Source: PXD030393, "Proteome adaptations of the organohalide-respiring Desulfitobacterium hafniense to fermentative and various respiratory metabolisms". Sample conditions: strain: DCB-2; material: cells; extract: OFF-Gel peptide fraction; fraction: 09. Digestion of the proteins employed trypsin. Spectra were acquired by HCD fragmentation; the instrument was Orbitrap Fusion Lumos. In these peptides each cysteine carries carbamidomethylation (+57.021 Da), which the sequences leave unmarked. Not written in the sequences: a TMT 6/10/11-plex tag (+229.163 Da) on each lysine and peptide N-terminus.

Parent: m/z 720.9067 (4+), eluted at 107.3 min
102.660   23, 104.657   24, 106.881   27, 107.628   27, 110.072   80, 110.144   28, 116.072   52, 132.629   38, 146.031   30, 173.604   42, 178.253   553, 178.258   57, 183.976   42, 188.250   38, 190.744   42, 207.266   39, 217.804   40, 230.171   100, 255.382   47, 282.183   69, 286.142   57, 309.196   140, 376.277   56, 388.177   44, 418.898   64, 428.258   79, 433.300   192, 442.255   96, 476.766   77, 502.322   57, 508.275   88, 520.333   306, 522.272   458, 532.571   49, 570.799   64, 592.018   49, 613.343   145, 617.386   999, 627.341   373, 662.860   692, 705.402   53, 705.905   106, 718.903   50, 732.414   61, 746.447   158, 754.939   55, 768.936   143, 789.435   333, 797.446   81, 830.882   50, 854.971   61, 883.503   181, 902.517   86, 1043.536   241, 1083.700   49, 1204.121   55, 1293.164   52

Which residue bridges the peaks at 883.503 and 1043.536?
The distance between the peaks is 160.033, which fits the residue mass of cysteine (C) with carbamidomethylation, 160.031.

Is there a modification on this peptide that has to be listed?
No, there is none to report.

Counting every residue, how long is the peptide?
25 residues.

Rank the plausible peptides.
FQLAGHCPIALVGGGTGLIGDPSGK [99%]

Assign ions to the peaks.
376.277 y1 | 433.300 y2 | 520.333 y3 | 617.386 y4 | 309.196 y4(2+) | 732.414 y5 | 789.435 y6 | 902.517 y7 | 746.447 b5 | 883.503 b6 | 442.255 b6(2+) | 1043.536 b7 | 522.272 b7(2+) | 570.799 b8(2+) | 627.341 b9(2+) | 662.860 b10(2+) | 768.936 b12(2+) | 797.446 b13(2+) | 502.322 y3-H2O | 282.183 int. PIA | 286.142 int. IGD | 110.072 imm H | 230.171 whole tag